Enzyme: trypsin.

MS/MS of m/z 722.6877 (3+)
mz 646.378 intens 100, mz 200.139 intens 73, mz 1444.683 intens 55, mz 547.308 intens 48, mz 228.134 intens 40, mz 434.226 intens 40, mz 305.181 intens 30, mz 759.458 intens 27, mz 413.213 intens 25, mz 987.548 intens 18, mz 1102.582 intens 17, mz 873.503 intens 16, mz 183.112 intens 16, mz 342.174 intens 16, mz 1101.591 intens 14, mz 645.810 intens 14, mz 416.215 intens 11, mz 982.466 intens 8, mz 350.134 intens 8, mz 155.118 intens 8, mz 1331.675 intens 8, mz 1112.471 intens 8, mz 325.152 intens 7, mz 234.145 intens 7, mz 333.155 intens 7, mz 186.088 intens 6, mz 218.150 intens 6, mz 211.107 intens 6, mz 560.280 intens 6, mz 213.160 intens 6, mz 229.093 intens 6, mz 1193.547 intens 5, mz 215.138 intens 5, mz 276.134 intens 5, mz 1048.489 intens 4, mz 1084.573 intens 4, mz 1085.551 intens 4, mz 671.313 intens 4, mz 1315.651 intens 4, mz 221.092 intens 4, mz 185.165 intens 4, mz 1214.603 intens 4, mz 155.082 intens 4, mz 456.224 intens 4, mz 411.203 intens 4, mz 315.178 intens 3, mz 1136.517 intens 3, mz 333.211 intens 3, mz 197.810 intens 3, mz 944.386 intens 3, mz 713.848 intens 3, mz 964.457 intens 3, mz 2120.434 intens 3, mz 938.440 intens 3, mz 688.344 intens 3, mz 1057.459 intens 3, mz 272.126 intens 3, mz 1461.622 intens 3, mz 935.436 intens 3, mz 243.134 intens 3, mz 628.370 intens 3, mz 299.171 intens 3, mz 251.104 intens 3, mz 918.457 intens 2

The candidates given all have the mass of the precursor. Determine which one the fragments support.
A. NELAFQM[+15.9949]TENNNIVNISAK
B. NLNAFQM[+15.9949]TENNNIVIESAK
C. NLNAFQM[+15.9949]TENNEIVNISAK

Which one? B, NLNAFQM[+15.9949]TENNNIVIESAK.

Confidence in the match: high, 99%
Annotation:
646.378,y6
200.139,a2
547.308,y5
228.134,b2
434.226,y4
305.181,y3
759.458,y7
413.213,b4
987.548,y9
873.503,y8
342.174,b3
1101.591,y10
416.215,y4-H2O
1331.675,y12
325.152,b3-NH3
333.155,int. NAF
186.088,int. NA
218.150,y2
211.107,b2-NH3
560.280,b5
213.160,int. IV
229.093,int. NN
215.138,int. IE-CO
276.134,int. FQ
1084.573,y10-NH3
671.313,b6-NH3
185.165,int. IV-CO
315.178,y6-NH3^2
688.344,b6
243.134,int. IE
628.370,y6-H2O
299.171,int. LNA